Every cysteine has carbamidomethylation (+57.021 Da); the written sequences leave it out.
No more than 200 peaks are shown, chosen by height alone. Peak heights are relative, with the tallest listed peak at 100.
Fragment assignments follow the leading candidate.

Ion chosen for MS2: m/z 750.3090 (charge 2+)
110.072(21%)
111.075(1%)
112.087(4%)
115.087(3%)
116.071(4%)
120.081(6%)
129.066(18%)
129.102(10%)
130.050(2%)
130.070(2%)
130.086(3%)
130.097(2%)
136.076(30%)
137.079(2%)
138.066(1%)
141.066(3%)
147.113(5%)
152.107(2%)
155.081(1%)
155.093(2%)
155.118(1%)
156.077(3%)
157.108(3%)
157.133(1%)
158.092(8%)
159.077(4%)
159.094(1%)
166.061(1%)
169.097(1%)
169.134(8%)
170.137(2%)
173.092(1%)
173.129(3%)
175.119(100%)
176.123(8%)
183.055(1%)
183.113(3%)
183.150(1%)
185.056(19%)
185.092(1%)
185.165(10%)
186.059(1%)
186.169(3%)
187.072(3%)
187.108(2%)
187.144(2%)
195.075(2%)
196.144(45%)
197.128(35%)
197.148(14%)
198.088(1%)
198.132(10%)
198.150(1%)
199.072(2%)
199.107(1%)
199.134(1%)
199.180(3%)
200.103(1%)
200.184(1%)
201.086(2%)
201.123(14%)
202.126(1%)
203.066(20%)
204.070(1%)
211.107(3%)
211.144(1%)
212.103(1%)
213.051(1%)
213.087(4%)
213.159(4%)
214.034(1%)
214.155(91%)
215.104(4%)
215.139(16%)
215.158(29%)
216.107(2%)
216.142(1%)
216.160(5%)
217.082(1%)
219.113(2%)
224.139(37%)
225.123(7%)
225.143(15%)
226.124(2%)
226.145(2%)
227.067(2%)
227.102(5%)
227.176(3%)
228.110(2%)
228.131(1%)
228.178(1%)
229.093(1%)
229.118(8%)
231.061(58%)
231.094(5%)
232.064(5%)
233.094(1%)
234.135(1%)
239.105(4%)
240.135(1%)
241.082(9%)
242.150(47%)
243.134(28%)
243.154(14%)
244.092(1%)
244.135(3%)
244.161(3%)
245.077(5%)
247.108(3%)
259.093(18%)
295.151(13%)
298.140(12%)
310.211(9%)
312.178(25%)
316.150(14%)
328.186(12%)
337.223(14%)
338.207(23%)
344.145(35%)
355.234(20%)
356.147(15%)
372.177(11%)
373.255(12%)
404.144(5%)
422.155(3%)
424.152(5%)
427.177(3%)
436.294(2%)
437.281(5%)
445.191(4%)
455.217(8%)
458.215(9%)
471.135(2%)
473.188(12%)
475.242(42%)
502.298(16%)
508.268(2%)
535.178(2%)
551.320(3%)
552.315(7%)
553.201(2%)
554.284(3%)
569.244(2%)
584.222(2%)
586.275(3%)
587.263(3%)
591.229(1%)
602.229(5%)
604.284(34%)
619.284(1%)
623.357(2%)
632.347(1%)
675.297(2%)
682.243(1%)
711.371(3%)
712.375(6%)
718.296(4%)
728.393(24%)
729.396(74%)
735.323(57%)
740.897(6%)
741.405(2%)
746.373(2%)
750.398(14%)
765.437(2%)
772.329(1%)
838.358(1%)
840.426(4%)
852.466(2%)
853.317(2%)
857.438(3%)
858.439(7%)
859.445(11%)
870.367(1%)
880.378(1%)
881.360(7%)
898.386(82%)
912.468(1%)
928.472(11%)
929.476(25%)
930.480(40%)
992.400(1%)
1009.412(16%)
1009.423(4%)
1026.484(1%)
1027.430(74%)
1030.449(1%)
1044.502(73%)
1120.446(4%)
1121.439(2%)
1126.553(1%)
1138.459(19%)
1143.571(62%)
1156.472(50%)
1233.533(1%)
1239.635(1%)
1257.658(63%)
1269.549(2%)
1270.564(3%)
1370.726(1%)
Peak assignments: 110.072 imm H, 111.075 imm H 13C, 112.087 imm R-NH3, 136.076 imm Y, 137.079 imm Y 13C, 157.108 y(1)-H2O, 158.092 y(1)-NH3, 159.094 y(1)-NH3 13C, 175.119 y(1), 176.123 y(1) 13C, 203.066 a(2), 204.070 a(2) 13C, 213.051 b(2)-H2O, 231.061 b(2), 232.064 b(2) 13C, 295.151 y(2)-NH3, 312.178 y(2), 316.150 a(3), 344.145 b(3), 372.177 internal LEE, 404.144 internal EEY-H2O, 422.155 internal EEY, 424.152 internal EYM, 445.191 a(4), 458.215 y(3)-NH3, 473.188 b(4), 475.242 y(3), 584.222 b(5)-H2O, 586.275 y(4)-H2O, 587.263 y(4)-NH3, 602.229 b(5), 604.284 y(4), 718.296 y(5)-NH3, 735.323 y(5), 880.378 y(6)-H2O, 881.360 y(6)-NH3, 898.386 y(6), 1009.423 y(7)-H2O, 1027.430 y(7), 1138.459 y(8)-H2O, 1156.472 y(8), 1269.549 y(9)
Match: DDLEEYMEYHR (almost certain, 99%)
Modifications: none
Precursor mass error: -0.0 ppm
Explained intensity: 37%
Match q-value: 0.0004
Residues whose order the peaks leave open: none

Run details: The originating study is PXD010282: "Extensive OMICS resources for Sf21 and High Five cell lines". Organisms in this study: Spodoptera frugiperda and Trichoplusia ni. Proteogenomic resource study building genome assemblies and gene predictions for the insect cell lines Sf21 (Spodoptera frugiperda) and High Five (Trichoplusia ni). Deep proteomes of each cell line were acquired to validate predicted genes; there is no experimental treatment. Recorded for this sample: strain: Sf21; material: cells; extract: tryptic peptides, high pH reversed-phase prefractionated; method: MaxQuant Andromeda peak list, HCD FTMS. Protein cleavage by trypsin. Where isotope peaks gave a fragment's charge, it was converted to its singly charged m/z.